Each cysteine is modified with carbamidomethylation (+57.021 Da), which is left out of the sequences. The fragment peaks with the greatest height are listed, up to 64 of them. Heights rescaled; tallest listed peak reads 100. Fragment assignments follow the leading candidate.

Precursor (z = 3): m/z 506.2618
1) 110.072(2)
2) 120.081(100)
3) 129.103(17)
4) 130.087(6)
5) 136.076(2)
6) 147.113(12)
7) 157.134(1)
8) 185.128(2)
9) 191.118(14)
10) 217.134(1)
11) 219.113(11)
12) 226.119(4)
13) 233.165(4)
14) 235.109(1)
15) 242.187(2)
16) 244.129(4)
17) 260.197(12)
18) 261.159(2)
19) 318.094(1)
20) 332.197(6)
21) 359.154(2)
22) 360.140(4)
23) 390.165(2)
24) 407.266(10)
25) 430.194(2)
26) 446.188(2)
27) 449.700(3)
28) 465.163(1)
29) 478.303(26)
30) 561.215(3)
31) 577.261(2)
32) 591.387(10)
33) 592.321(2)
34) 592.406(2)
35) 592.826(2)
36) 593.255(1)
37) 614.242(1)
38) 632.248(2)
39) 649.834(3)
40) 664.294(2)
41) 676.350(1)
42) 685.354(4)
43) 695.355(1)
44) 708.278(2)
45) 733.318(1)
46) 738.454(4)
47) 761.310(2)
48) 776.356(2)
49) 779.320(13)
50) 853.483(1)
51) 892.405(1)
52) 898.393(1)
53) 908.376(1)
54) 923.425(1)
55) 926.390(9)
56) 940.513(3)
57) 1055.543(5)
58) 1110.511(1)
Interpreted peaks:
ion	m/z
immonium F	120.081
y1-18	129.103
y1-17	130.087
y1	147.113
internal-IA-28	157.134
internal-IA	185.128
a2	191.118
b2	219.113
internal-FI-28	233.165
y2-18	242.187
internal-DK	244.129
y2	260.197
internal-FI	261.159
internal-DSD	318.094
internal-FIA	332.197
internal-DKD	359.154
b7^2	390.165
y3	407.266
internal-ADKD	430.194
internal-DKDS	446.188
internal-DSDF	465.163
y4	478.303
b5	577.261
y5	591.387
y10^2	592.321
y10^2+i	592.826
y11^2	649.834
b6	664.294
y12-18^2	676.350
y12^2	685.354
y6	738.454
b7-18	761.310
b7	779.320
y7	853.483
a8	898.393
b8-18	908.376
b8	926.390
y8	940.513
y9	1055.543
b10	1110.511
Rank 1: FADKDSDFIAFLK - 99%
Mods: none
Formula: C72H105N15O21
Error: +1.7 ppm
Intensity explained: 90%
Backbone bonds with an ion: 12 of 12
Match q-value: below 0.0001
Protein: RNA helicase (hrpA, A0A6L9JGR8)
Position in protein: 495-507
Species: Photorhabdus laumondii
Neutral mass: 1515.764 Da

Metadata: Organism(s): Photorhabdus laumondii. Peptides were generated by digestion with trypsin. Measured on Q Exactive.